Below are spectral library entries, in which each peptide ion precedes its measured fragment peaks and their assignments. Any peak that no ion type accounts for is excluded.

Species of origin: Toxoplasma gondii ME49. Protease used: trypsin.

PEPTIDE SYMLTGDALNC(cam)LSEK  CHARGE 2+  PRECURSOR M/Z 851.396
147.1130,24.39 y(1)
223.1080,55.03 a(2)
244.0920,15.59 int(GDA)
251.1020,93.41 b(2)
363.1860,15.91 y(3)
382.1430,36.16 b(3)
476.2710,27.83 y(4)
578.2650,21.66 b(5)-H2O
717.3450,20.80 y(13)-H2O++
750.3440,22.71 y(6)
845.4130,26.27 y(7)-H2O
934.4650,35.25 y(8)
1049.4930,27.00 y(9)
1106.5160,68.31 y(10)
1207.5610,100.00 y(11)
1320.6479,37.23 y(12)
Estimated confidence: 0.99